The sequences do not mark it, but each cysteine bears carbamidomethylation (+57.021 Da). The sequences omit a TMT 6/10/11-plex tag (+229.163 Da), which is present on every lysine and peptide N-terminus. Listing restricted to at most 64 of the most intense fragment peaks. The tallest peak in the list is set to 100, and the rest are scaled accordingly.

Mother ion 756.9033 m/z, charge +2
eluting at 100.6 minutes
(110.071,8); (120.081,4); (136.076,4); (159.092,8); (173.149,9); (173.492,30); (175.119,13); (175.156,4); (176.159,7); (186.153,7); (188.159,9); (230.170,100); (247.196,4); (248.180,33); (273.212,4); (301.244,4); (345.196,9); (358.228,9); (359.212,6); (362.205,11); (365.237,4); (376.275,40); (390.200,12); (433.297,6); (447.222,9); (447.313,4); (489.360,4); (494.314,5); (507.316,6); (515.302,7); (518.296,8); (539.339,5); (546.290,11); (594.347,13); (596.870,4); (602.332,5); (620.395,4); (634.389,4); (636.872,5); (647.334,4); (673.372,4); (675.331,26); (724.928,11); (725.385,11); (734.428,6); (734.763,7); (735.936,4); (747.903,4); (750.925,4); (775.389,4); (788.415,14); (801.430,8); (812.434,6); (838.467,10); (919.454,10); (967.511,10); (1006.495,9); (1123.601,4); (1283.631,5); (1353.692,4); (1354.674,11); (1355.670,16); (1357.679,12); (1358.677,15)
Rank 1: CGVEIMSMK
ID confidence: very high, 99%
PTMs: only the fixed ones
Theoretical neutral mass: 1511.7916 Da
Precursor error: +0.3 ppm
Bonds covered: 8 of 8
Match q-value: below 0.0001
Protein match: Long-chain-fatty-acid--CoA ligase (ACSL1, A0A0B8S0C6)
Residues: 242-250
Protein's organism: Sus scrofa
Residues whose order the peaks leave open: none
Peak annotations:
- y1, 376.28
- y2, 507.32
- y3, 594.35
- y4, 725.39
- y5, 838.47
- y6, 967.51
- y8, 1123.60
- b1, 390.20
- b2, 447.22
- b3, 546.29
- b4, 675.33
- b5, 788.42
- b6, 919.45
- b7, 1006.50
- a1, 362.21
- a3, 518.30
- a4, 647.33
- whole tag, 230.17

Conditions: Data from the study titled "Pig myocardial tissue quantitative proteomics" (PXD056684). The sample material stems from Sus scrofa domesticus. Sample conditions: strain: Large White; material: myocardial tissue. Digested with trypsin. The measurements used Orbitrap Fusion as the mass spectrometer and HCD for fragmentation.